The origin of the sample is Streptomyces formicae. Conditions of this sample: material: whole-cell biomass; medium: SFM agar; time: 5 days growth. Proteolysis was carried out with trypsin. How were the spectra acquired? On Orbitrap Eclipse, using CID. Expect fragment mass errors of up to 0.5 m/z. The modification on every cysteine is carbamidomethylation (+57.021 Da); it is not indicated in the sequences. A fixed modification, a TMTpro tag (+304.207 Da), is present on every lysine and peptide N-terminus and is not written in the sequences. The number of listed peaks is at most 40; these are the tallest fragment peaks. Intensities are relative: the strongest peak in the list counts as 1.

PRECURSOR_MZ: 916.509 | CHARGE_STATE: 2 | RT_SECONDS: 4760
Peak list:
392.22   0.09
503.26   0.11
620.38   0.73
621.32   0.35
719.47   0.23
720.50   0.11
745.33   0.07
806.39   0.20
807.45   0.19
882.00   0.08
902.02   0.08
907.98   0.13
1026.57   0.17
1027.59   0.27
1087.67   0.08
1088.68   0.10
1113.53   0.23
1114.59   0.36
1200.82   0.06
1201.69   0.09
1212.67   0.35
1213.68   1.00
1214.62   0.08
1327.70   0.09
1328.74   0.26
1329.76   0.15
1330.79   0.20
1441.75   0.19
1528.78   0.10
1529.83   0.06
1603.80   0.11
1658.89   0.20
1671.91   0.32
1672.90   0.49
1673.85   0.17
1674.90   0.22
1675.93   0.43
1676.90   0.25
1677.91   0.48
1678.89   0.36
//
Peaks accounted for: 503.26 y(4), 745.33 y(6), 1026.57 y(9), 1113.53 y(10), 1212.67 y(11), 1327.70 y(12), 392.22 b(1), 620.38 b(3), 719.47 b(4), 806.39 b(5), 1087.67 b(8), 1200.82 b(9), 1528.78 b(12), 621.32 b(3) isotope, 720.50 b(4) isotope, 1529.83 b(12) isotope
Leading candidate: SLDVSPALLEQAER
Assignment confidence: 99%
Alternative assignments: none
Modifications: only the fixed ones | Formula: C73[13C]7H135N19[15N]2O27 | Matched intensity: 33% | Bonds covered: 9 of 13 | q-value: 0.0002 | Protein's organism: Streptomyces formicae